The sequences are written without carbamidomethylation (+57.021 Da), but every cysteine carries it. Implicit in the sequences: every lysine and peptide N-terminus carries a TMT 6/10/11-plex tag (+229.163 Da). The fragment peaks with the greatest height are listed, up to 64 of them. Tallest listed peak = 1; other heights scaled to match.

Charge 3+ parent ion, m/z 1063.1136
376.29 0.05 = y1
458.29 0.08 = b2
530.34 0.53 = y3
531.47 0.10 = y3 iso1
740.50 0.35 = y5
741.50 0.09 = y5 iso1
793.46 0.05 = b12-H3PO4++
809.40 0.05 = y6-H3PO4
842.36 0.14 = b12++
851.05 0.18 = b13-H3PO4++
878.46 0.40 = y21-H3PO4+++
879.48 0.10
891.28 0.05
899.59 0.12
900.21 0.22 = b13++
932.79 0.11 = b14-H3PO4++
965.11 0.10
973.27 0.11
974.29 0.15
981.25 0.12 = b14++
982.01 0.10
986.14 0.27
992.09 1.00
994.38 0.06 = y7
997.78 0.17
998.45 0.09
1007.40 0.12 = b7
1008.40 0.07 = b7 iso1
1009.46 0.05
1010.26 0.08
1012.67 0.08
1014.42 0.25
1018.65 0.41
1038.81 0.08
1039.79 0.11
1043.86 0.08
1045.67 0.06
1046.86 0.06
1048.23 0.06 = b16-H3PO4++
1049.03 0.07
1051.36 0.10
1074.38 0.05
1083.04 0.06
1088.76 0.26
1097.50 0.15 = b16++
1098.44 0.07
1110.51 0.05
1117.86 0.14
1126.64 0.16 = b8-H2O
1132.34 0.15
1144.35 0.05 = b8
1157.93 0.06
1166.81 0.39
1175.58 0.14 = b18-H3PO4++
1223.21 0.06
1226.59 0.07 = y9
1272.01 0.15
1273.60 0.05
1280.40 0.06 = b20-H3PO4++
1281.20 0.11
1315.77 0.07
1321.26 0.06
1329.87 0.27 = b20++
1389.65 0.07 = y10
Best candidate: LDSSEMDHS(+79.97)ENEDYTMSS(+79.97)PLPGK
How sure: likely, 70%
Runners-up: LDSS(+79.97)EMDHSENEDYTMSS(+79.97)PLPGK - unlikely, 10%; LDSSEMDHS(+79.97)ENEDYTMS(+79.97)SPLPGK - unlikely, 10%; LDS(+79.97)SEMDHSENEDYTMSS(+79.97)PLPGK - unlikely, 5%

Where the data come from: The sample was sourced from Homo sapiens. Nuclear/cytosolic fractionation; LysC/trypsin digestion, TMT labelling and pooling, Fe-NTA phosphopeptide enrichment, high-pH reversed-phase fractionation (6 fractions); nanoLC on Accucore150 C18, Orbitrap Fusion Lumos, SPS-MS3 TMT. The peptides result from digestion with trypsin. Mass spectrometer: Orbitrap Fusion Lumos. Fragmentation method: CID. Fragment m/z values are accurate only to about 0.5.